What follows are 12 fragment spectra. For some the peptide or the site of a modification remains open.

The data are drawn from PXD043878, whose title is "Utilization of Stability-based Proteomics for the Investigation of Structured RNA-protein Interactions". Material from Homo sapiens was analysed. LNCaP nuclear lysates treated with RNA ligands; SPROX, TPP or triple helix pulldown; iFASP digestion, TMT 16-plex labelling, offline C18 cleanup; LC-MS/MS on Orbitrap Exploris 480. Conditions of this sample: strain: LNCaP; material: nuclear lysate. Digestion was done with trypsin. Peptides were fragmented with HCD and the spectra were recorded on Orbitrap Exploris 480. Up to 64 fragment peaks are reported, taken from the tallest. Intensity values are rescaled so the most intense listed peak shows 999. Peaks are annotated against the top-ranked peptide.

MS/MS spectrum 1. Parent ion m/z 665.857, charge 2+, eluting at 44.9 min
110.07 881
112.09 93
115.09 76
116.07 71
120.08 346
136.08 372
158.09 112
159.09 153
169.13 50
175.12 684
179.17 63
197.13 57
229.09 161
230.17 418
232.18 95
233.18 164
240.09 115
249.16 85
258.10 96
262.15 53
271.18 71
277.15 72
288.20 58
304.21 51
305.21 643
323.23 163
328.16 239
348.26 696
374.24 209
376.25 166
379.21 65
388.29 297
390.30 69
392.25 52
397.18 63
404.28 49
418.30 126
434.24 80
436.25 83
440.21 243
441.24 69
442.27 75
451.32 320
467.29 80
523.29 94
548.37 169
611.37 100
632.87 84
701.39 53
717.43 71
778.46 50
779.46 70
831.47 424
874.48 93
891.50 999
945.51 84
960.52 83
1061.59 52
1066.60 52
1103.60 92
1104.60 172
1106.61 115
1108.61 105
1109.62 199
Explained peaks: 112.09 is imm. R-NH3, 136.08 is imm. Y, 158.09 is y1-NH3, 175.12 is y1, 271.18 is y2-NH3, 288.20 is y2, 305.21 is whole tag, 328.16 is internal NNV, 434.24 is y3-NH3, 440.21 is b1, 441.24 is internal NNVL, 874.48 is y7-NH3, 891.50 is y7
Call: (+304.21)-C(+31.99)NNVLYIR (prob. 35%)
Neutral mass: 1329.699 Da

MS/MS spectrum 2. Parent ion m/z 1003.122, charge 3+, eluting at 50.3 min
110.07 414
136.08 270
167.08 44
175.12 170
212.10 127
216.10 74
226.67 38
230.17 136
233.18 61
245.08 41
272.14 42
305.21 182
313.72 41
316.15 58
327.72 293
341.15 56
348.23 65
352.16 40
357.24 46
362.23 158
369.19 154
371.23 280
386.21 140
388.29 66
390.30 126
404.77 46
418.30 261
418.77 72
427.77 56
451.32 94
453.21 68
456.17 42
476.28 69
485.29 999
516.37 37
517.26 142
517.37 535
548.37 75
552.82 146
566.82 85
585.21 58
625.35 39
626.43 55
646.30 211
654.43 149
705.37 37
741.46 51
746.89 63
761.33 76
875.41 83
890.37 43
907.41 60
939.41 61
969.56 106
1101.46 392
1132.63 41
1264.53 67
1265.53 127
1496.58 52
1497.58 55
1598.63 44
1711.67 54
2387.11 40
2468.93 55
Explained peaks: 110.07 is imm. H, 136.08 is imm. Y, 175.12 is y1, 212.10 is internal PN, 216.10 is internal NT, 245.08 is internal ED, 272.14 is y2-NH3, 305.21 is whole tag, 316.15 is internal SLD, 327.72 is b3^2, 341.15 is internal PNE, 362.23 is b4-H2O^2, 369.19 is y3-NH3, 371.23 is b4^2, 386.21 is y3, 390.30 is a1, 418.30 is b1, 418.77 is b5-H2O^2, 427.77 is b5^2, 453.21 is internal HSLD, 456.17 is internal PNED, 476.28 is b6-H2O^2, 485.29 is b6^2, 517.26 is y4, 517.37 is b2, 566.82 is b7^2, 585.21 is internal PNEDE, 626.43 is a3, 646.30 is y5, 654.43 is b3, 705.37 is b9^2, 741.46 is b4, 746.89 is b10-H2O^2, 761.33 is y6, 890.37 is y7, 969.56 is b6, 1101.46 is y9, 1132.63 is b7, 1264.53 is y10, 1265.53 is y10+i, 1496.58 is y12, 1497.58 is y12+i, 1711.67 is y14
Call: (+304.21)-IVHSLDYYNTCEYPNEDEMPNR via the M+1 peak (prob. 99%)
Formula: C124[13C]7H193N31[15N]2O44S2; Theoretical neutral mass: 3005.3496 Da; Protein: Serrate RNA effector molecule homolog (SRRT, Q9BXP5); Neutral mass: 3006.344 Da (M+1 peak)

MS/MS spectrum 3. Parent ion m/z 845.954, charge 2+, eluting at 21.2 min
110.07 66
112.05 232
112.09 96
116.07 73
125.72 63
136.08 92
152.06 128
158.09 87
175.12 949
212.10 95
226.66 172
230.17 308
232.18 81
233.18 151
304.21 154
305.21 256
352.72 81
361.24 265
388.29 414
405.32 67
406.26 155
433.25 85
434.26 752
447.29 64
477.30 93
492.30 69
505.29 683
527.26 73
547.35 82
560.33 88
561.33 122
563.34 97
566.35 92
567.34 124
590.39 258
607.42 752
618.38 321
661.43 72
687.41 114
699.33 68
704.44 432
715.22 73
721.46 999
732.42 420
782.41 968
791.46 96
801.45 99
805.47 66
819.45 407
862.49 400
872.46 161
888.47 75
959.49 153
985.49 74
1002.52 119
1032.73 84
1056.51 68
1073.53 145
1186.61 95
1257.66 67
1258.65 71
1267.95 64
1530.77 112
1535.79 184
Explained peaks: 112.09 is imm. R-NH3, 158.09 is y1-NH3, 175.12 is y1, 305.21 is whole tag, 406.26 is a1, 434.26 is b1, 477.30 is a2, 505.29 is b2, 547.35 is internal NK(+304.21), 607.42 is y2, 618.38 is b3, 704.44 is y3-NH3, 721.46 is y3, 732.42 is b4, 791.46 is a5, 801.45 is b5-H2O, 819.45 is b5, 872.46 is y4, 959.49 is y5, 1056.51 is y6-NH3, 1073.53 is y6, 1186.61 is y7, 1257.66 is y8, 1258.65 is y8+i
Call: (+304.21)-EALNSC(+47.98)NK(+304.21)R (prob. 90%)
Formula: C56[13C]14H121N17[15N]4O24S; Theoretical neutral mass: 1689.8965 Da; Protein: Nucleolin (NCL, P19338); Neutral mass: 1689.893 Da

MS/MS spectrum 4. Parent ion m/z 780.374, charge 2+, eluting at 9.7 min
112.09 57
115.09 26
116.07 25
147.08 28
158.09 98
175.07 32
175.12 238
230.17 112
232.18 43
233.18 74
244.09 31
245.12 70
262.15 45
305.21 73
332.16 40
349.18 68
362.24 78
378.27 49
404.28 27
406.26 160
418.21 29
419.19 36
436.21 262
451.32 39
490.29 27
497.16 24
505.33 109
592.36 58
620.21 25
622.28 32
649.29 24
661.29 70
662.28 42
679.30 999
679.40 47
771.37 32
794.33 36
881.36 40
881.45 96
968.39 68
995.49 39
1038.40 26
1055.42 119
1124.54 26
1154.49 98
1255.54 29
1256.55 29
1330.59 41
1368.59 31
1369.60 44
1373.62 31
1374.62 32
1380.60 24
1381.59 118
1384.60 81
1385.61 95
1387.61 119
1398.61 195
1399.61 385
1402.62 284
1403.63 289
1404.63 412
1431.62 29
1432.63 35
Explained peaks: 112.09 is imm. R-NH3, 147.08 is internal SS-CO, 158.09 is y1-NH3, 175.07 is internal SS, 175.12 is y1, 244.09 is internal GGE, 245.12 is y2-NH3, 262.15 is y2, 305.21 is whole tag, 332.16 is y3-NH3, 349.18 is y3, 378.27 is a1, 406.26 is b1, 418.21 is y4-H2O, 419.19 is y4-NH3, 436.21 is y4, 505.33 is b2, 592.36 is b3, 622.28 is y6, 661.29 is y7-H2O, 662.28 is y7-NH3, 679.30 is y7, 679.40 is b4, 771.37 is parent-H2O^2, 794.33 is y8, 881.36 is y9, 881.45 is b6, 968.39 is y10, 995.49 is b8, 1038.40 is y11-NH3, 1055.42 is y11, 1124.54 is b9, 1154.49 is y12
Call: (+304.21)-TVSSSN(+0.98)GGESSSR (prob. 99%)
Formula: C54[13C]7H103N17[15N]2O28; Theoretical neutral mass: 1558.7395 Da; Protein: PEST proteolytic signal-containing nuclear protein (PCNP, Q8WW12); Neutral mass: 1558.733 Da

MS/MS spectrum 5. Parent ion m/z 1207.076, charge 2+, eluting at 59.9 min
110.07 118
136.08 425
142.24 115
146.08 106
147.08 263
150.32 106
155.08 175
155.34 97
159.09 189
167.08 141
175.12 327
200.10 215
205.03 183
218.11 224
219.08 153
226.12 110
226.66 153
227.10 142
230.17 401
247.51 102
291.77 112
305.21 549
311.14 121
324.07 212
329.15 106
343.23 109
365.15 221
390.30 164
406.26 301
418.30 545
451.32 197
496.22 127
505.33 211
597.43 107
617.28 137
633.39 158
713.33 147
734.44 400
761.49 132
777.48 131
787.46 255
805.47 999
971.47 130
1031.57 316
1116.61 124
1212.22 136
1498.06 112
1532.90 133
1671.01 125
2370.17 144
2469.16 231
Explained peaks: 147.08 is y1, 159.09 is imm. W, 200.10 is y2-H2O, 218.11 is y2, 305.21 is whole tag, 311.14 is internal EAQ-H2O, 329.15 is internal EAQ, 365.15 is y3, 390.30 is a1, 418.30 is b1, 505.33 is b2, 633.39 is b3, 713.33 is internal PEWTAQ, 734.44 is b4, 777.48 is a5, 787.46 is b5-H2O, 805.47 is b5, 1031.57 is b7
Call: (+304.21)-ISQTAPEWTAQAMEAQM(+15.99)AQ via the M+1 peak (prob. 85%); else (+304.21)-ISQTAPEWTAQAM(+15.99)EAQMAQ via the M+1 peak (prob. 10%)
These differ only in where the modification sits.
Formula: C96[13C]7H163N25[15N]2O35S2; Theoretical neutral mass: 2411.1422 Da; Protein: COP9 signalosome complex subunit 4 (COPS4, Q9BT78); Neutral mass: 2412.137 Da (M+1 peak)

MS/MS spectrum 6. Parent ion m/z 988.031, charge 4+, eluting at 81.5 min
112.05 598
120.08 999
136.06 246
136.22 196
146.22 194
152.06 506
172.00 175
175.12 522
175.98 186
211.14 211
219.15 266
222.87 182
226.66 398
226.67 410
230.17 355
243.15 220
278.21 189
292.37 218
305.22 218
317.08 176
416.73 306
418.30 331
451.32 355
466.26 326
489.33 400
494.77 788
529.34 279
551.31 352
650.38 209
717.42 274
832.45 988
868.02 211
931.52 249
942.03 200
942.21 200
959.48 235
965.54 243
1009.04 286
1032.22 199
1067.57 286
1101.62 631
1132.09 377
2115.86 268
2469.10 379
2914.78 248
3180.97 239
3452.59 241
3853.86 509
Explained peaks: 120.08 is imm. F, 175.12 is y1, 305.22 is whole tag, 418.30 is b1, 489.33 is b2, 529.34 is y4, 717.42 is b5, 832.45 is b6, 931.52 is b7, 959.48 is y8, 965.54 is y15^2, 1009.04 is y16^2, 1101.62 is b9
Call: (+304.21)-LAGGNDVGIFVAGVLEDSPAAK(+304.21)EGLEEGDQILR via the M+1 peak (prob. 90%)
Formula: C161[13C]14H285N41[15N]4O57; Theoretical neutral mass: 3947.1137 Da; Protein: Tight junction protein 1 (TJP1, Q07157); Neutral mass: 3948.095 Da (M+1 peak)

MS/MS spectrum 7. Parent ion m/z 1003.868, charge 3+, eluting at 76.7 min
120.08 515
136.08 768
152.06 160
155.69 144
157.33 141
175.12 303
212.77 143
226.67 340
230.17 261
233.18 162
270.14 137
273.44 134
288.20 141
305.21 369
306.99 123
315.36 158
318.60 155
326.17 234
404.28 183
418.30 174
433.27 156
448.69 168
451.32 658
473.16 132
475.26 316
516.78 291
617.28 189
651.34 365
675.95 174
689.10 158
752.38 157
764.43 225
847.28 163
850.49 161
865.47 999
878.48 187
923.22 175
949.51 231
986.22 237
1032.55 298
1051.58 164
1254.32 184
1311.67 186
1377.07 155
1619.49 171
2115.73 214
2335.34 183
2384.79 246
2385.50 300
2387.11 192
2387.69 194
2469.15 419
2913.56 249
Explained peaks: 120.08 is imm. F, 136.08 is imm. Y, 305.21 is whole tag, 433.27 is b1, 451.32 is y1, 651.34 is b3, 764.43 is b4, 865.47 is y5, 878.48 is b5, 949.51 is b6, 1032.55 is b7-H2O, 1051.58 is y7
Call: (+304.21)-QM(+15.99)ALNATYIFN(+0.98)GLTVSVPGMEK(+304.21) (prob. 80%); else (+304.21)-QM(+15.99)ALNATYIFNGLTVSVPGMEK(+304.21) via the M+1 peak (prob. 10%)
The extra dalton could be deamidation or an isotope peak.
Protein: Coatomer subunit gamma-2 (COPG2, Q9UBF2); Neutral mass: 3008.582 Da

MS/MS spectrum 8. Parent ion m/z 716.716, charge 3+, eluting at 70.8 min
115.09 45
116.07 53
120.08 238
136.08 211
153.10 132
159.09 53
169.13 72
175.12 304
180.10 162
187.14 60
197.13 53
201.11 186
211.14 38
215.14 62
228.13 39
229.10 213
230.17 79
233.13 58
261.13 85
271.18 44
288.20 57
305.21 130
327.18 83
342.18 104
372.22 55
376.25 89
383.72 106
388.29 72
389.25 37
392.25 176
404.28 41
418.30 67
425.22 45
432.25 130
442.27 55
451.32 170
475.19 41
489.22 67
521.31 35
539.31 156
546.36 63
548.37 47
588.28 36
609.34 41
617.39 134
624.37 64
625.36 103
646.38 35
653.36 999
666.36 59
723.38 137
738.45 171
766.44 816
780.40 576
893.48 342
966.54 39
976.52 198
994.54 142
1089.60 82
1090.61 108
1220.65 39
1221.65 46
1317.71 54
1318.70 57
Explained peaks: 120.08 is imm. F, 136.08 is imm. Y, 175.12 is y1, 187.14 is internal TI-CO, 197.13 is internal TI-H2O, 201.11 is internal PM-CO, 211.14 is internal LP, 215.14 is internal TI, 228.13 is internal NL, 229.10 is internal PM, 233.13 is internal LM(+15.99)-CO, 261.13 is internal LM(+15.99), 271.18 is y2-NH3, 288.20 is y2, 305.21 is whole tag, 342.18 is internal LPM, 372.22 is y3-NH3, 389.25 is y3, 392.25 is b1, 489.22 is internal PMLM(+15.99), 521.31 is b2-H2O, 539.31 is b2, 609.34 is y5, 625.36 is a3, 653.36 is b3, 666.36 is y6, 723.38 is y7, 738.45 is a4, 766.44 is b4, 780.40 is y8, 893.48 is y9, 966.54 is a6, 976.52 is b6-H2O, 994.54 is b6, 1089.60 is b7-H2O, 1090.61 is b7-H2O+i, 1220.65 is y12-CH4SO, 1221.65 is y12-CH4SO+i, 1317.71 is y13-CH4SO, 1318.70 is y13-CH4SO+i
Call: (+304.21)-SFNLPMLM(+15.99)LGGGGYTIR via the M+1 peak (prob. 98%)
Formula: C90[13C]7H156N22[15N]2O26S2; Theoretical neutral mass: 2146.1240 Da; Protein: Histone deacetylase 1 (HDAC1, Q13547); Neutral mass: 2147.126 Da (M+1 peak)

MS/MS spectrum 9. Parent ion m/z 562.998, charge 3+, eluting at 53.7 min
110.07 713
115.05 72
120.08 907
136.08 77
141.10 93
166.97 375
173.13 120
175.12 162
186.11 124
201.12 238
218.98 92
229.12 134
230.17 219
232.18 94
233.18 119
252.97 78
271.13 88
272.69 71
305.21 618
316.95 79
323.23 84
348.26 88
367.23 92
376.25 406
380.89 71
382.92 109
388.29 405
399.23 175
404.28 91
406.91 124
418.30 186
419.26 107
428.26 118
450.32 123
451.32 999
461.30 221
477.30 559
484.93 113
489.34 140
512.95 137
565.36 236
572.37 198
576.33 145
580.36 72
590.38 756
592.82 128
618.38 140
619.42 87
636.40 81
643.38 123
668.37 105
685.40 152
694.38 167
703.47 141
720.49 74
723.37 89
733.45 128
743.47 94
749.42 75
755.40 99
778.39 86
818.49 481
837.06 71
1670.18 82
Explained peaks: 305.21 is whole tag, 348.26 is a1, 376.25 is b1, 451.32 is y1, 477.30 is b2, 565.36 is y2, 572.37 is b3-H2O, 590.38 is b3, 668.37 is y3, 703.47 is b4, 755.40 is y4, 818.49 is b5
Call: (+304.21)-ATILDLSCNK(+304.21) via the M+1 peak (prob. 99%)
Formula: C61[13C]14H130N14[15N]4O22S; Theoretical neutral mass: 1684.9679 Da; Protein: Leucine-rich repeat-containing protein 59 (LRRC59, Q96AG4); Neutral mass: 1685.972 Da (M+1 peak)

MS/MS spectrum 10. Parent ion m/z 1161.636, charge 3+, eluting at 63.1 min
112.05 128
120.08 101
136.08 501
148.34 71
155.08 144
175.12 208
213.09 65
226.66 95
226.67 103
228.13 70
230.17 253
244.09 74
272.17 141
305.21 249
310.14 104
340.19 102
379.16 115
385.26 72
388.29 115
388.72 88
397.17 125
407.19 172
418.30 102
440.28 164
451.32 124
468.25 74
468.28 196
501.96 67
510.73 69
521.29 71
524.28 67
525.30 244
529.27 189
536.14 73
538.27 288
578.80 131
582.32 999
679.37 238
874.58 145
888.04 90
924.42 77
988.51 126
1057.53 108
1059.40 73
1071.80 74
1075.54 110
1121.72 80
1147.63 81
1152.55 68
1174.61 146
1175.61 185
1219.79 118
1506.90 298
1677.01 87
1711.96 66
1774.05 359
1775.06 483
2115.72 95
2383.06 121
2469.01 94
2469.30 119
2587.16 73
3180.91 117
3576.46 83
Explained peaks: 120.08 is imm. F, 136.08 is imm. Y, 155.08 is internal GP, 175.12 is y1, 213.09 is internal PD, 228.13 is internal VQ, 272.17 is y2, 305.21 is whole tag, 310.14 is internal PPD, 385.26 is y3, 397.17 is internal PPDS, 407.19 is internal PPPD, 440.28 is a1, 468.28 is b1, 525.30 is b2, 582.32 is b3, 679.37 is b4, 874.58 is y5, 988.51 is b7, 1057.53 is b8-H2O, 1075.54 is b8, 1174.61 is b9, 1175.61 is b9+i, 1219.79 is y8, 1506.90 is y11, 1677.01 is y13, 1774.05 is y14, 1775.06 is y14+i
Call: (+304.21)-YGGPPPDSVYSGVQPGIGTEVFVGK(+304.21)IPR via the M+1 peak (prob. 95%)
Formula: C148[13C]14H251N35[15N]4O45; Theoretical neutral mass: 3480.8902 Da; Protein: Heterogeneous nuclear ribonucleoprotein R (HNRNPR, O43390); Neutral mass: 3481.886 Da (M+1 peak)

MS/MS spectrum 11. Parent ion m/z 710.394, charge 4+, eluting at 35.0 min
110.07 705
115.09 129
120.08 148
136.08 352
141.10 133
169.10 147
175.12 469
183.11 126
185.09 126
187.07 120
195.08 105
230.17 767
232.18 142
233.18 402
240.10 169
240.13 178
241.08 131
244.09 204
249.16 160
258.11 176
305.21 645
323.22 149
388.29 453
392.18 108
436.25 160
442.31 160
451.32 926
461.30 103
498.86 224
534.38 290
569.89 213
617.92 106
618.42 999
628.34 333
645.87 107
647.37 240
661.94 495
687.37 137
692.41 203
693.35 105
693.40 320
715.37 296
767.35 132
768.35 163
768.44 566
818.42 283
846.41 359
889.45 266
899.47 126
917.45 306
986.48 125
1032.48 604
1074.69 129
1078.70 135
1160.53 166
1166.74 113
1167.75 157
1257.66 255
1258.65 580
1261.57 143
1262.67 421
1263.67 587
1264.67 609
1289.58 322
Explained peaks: 240.13 is internal PAA, 305.21 is whole tag, 442.31 is y2^2, 451.32 is y1, 498.86 is y3^2, 534.38 is y4^2, 569.89 is y5^2, 618.42 is y6^2, 628.34 is b5, 661.94 is y7^2, 687.37 is a6, 715.37 is b6, 818.42 is a7, 846.41 is b7, 889.45 is a8, 917.45 is b8, 1032.48 is b9, 1160.53 is b10, 1289.58 is b11
Call: TRELQSMADQEQVSPAAIK(+304.21)K(+304.21) (prob. 99%)
Formula: C109[13C]14H210N30[15N]4O39S; Theoretical neutral mass: 2837.5566 Da; Protein: Pyrroline-5-carboxylate reductase 1, mitochondrial (PYCR1, P32322); Neutral mass: 2837.547 Da

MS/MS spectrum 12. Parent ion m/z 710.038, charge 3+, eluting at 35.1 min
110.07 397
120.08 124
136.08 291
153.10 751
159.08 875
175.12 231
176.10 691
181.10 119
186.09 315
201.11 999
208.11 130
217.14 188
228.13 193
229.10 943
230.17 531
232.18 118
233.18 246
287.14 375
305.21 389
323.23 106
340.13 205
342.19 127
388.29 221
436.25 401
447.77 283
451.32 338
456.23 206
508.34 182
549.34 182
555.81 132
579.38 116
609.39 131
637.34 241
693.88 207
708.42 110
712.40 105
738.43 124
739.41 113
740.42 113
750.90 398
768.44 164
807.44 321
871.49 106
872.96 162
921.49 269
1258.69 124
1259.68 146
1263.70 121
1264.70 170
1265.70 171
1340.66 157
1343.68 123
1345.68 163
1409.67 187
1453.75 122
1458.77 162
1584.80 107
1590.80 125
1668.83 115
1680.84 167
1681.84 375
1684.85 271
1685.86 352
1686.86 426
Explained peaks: 136.08 is imm. Y, 159.08 is b2, 287.14 is b3, 305.21 is whole tag, 342.19 is internal PMI, 447.77 is y5^2, 451.32 is y1, 456.23 is internal PMIN, 508.34 is y2, 555.81 is y7^2, 609.39 is y3, 637.34 is y8^2, 693.88 is y9^2, 738.43 is y4, 750.90 is y10^2, 807.44 is y11^2, 872.96 is y12^2, 921.49 is y13^2
Call: TGQPMINLYTDRETGK(+304.21) (prob. 99%)
Formula: C85[13C]7H151N23[15N]2O30S; Theoretical neutral mass: 2127.0955 Da; Protein: RNA-binding protein FUS (FUS, P35637); Neutral mass: 2127.092 Da